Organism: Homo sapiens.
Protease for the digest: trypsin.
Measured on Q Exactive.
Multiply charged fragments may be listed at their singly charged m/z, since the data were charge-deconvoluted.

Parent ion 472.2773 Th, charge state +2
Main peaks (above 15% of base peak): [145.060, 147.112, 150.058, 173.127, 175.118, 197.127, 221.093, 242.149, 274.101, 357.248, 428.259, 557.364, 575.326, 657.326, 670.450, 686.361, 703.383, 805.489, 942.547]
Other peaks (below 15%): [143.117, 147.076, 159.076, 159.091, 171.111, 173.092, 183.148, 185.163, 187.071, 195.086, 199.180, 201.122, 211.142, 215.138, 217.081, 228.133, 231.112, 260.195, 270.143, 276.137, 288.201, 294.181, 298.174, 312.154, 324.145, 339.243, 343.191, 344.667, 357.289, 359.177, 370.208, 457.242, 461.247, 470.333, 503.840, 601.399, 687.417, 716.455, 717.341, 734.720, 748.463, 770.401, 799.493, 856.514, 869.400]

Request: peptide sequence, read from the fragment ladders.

The neutral mass is 942.540 Da for the 2+ precursor at m/z 472.2773.

y series | from C-terminus | start H2O + H+ (19.018):
y1 147.112: +128.094 = K
y2 260.195: +113.083 = L/I
y3 357.248: +97.053 = P
y4 470.333: +113.085 = L/I
y5 557.364: +87.031 = S
y6 670.450: +113.086 = L/I
y7 799.493: +129.043 = E
y8 856.514: +57.021 = G
Step from the final y ion to the whole peptide (MH+): 87.03 = S

b ladder, starting at 1.007 for a proton, read from the N-terminus:
b2 145.060: +144.053 = a gap (could be G + S, in either order)
b3 274.101: +129.041 = E

The peptide comes out as SGEISLPIK, calculated mass 942.539 Da. Caveat: nothing in these steps tells L from I.

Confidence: 99%
Assignments: 147.112 is y1, 260.195 is y2, 357.248 is y3, 470.333 is y4, 557.364 is y5, 670.450 is y6, 799.493 is y7, 856.514 is y8, 145.060 is b2, 274.101 is b3, 298.174 is int. SLP